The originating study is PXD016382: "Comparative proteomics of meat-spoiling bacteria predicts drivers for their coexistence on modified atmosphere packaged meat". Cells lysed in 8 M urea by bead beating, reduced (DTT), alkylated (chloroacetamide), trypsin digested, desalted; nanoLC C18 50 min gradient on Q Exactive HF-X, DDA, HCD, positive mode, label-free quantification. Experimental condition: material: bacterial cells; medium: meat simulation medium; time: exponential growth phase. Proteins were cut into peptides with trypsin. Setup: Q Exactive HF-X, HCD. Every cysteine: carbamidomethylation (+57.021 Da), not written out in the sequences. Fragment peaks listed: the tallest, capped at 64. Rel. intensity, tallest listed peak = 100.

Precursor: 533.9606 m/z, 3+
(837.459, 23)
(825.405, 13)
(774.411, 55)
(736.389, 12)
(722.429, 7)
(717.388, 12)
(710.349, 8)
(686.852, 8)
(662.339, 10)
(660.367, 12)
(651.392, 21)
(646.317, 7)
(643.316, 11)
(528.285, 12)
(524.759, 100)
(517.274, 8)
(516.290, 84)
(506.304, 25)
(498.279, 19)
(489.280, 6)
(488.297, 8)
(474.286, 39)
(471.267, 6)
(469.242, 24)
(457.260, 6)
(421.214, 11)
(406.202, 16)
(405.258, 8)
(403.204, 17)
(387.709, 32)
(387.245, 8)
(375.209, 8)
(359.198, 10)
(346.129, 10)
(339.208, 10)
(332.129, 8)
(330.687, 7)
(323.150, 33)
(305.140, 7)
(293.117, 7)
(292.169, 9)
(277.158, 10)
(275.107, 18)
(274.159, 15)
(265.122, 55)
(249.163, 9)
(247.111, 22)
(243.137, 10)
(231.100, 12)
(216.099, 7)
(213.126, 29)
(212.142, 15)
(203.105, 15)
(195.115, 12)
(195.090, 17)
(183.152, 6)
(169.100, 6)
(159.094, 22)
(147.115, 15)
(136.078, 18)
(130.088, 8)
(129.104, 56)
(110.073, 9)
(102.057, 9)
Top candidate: KVEIMVEKEETHK
Estimated confidence: 90%
Other possibilities: none in contention
Elemental formula: C69H118N18O23S | Calculated monoisotopic mass: 1598.8338 Da | Error: +16.3 ppm | Backbone bonds with an ion: 4 of 12 | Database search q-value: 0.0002 | Neutral mass: 1598.860 Da | Stretches of unproven order: E3-K8, E9-H12
Peak labels:
(837.459, 23) "unassigned"
(825.405, 13) "unassigned"
(774.411, 55) "unassigned"
(736.389, 12) "y12++"
(722.429, 7) "unassigned"
(717.388, 12) "unassigned"
(710.349, 8) "unassigned"
(686.852, 8) "y11++"
(662.339, 10) "unassigned"
(660.367, 12) "unassigned"
(651.392, 21) "unassigned"
(646.317, 7) "unassigned"
(643.316, 11) "y5"
(528.285, 12) "prec-NH3+++"
(524.759, 100) "unassigned"
(517.274, 8) "unassigned"
(516.290, 84) "unassigned"
(506.304, 25) "unassigned"
(498.279, 19) "unassigned"
(489.280, 6) "unassigned"
(488.297, 8) "unassigned"
(474.286, 39) "unassigned"
(471.267, 6) "unassigned"
(469.242, 24) "unassigned"
(457.260, 6) "unassigned"
(421.214, 11) "unassigned"
(406.202, 16) "unassigned"
(405.258, 8) "unassigned"
(403.204, 17) "unassigned"
(387.709, 32) "unassigned"
(387.245, 8) "unassigned"
(375.209, 8) "unassigned"
(359.198, 10) "unassigned"
(346.129, 10) "unassigned"
(339.208, 10) "b3-H2O"
(332.129, 8) "unassigned"
(330.687, 7) "unassigned"
(323.150, 33) "unassigned"
(305.140, 7) "unassigned"
(293.117, 7) "unassigned"
(292.169, 9) "b5-H2O++"
(277.158, 10) "unassigned"
(275.107, 18) "unassigned"
(274.159, 15) "unassigned"
(265.122, 55) "unassigned"
(249.163, 9) "unassigned"
(247.111, 22) "unassigned"
(243.137, 10) "unassigned"
(231.100, 12) "unassigned"
(216.099, 7) "unassigned"
(213.126, 29) "unassigned"
(212.142, 15) "unassigned"
(203.105, 15) "unassigned"
(195.115, 12) "unassigned"
(195.090, 17) "unassigned"
(183.152, 6) "unassigned"
(169.100, 6) "unassigned"
(159.094, 22) "unassigned"
(147.115, 15) "y1"
(136.078, 18) "unassigned"
(130.088, 8) "y1-NH3"
(129.104, 56) "unassigned"
(110.073, 9) "imm H"
(102.057, 9) "unassigned"